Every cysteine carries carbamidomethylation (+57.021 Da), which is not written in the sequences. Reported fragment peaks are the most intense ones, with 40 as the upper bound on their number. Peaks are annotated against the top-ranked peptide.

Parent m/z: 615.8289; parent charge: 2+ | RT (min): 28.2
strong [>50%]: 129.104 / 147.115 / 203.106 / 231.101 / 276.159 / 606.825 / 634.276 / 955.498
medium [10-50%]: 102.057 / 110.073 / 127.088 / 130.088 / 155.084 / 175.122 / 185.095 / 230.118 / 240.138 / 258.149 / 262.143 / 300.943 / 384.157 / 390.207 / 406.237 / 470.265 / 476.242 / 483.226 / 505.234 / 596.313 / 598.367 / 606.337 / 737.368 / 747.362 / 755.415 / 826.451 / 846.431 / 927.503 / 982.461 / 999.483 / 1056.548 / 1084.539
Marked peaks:
129.104	y1-H2O
147.115	y1
955.498	b8
606.825	prec-H2O²⁺
276.159	y2
130.088	y1-NH3
1084.539	b9
258.149	y2-H2O
230.118	a2
102.057	a1
755.415	b6
826.451	b7
1056.548	a9
476.242	y4
927.503	a8
Proposed sequence: EQIRVEAEEK (90%)
Calculated monoisotopic mass: 1229.6252 Da
Share of listed intensity explained: 50%
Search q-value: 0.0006
From protein: MapZ extracellular domain-containing protein (BTBSAS_10020, A0A2X0QWI5)
Species: Brochothrix thermosphacta
Neutral mass: 1229.643 Da

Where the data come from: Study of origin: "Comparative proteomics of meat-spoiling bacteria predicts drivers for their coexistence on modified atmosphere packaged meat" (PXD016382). Sample details: material: bacterial cells; medium: meat simulation medium; time: exponential growth phase. Digestion: trypsin. Fragmentation by HCD; spectra measured on Q Exactive HF-X.